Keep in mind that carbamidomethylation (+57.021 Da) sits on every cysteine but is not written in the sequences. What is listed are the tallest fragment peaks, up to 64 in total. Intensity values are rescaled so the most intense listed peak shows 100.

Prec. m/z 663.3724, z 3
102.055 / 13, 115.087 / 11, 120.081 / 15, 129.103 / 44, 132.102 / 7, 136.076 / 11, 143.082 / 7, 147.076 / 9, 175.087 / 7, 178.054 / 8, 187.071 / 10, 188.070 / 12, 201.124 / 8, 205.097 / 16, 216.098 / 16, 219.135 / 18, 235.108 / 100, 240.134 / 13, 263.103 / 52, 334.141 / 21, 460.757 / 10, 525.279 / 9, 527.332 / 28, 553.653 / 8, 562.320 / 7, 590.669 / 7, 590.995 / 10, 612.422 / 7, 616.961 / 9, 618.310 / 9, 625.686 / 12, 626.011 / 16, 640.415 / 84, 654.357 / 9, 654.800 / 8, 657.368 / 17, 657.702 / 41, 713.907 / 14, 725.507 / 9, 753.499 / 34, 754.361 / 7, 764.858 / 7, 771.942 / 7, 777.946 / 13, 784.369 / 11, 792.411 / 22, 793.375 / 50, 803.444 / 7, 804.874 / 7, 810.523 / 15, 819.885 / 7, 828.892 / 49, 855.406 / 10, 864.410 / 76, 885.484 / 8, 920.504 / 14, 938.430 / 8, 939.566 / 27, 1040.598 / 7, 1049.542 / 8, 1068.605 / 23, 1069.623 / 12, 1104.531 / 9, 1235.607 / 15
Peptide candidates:
1. RLVSALIGEEKETKSQSL (confidence 99%)
Mods: none
Chemical formula: C85H150N24O30
Calculated mass: 1987.0950 Da
Cleavages seen: 11 of 17
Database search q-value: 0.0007
From protein: A-kinase anchor protein 4 (AKAP4, Q5JQC9)
Organism: Homo sapiens
Measured neutral mass: 1987.095 Da
Annotation: 132.102 y_1; 219.135 y_2; 562.320 y_5; 792.411 y_7; 920.504 y_8; 460.757 y_8^2; 1049.542 y_9; 525.279 y_9^2; 1235.607 y_11; 618.310 y_11^2; 527.332 b_5; 640.415 b_6; 753.499 b_7; 810.523 b_8; 939.566 b_9; 1068.605 b_10; 713.907 b_13^2; 777.946 b_14^2; 885.484 b_16^2; 201.124 y_2-H2O; 612.422 a_6; 725.507 a_7; 657.368 parent-H2O^3; 657.702 parent-NH3^3; 102.055 imm. E

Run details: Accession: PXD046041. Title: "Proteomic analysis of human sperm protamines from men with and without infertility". Sampled organism(s): Homo sapiens. The sample: material: sperm; extract: acid-extracted protamines, gel bands of protamine 1 and 2. enzyme=chymotrypsin. Tandem mass spectra were obtained on Orbitrap Fusion Lumos.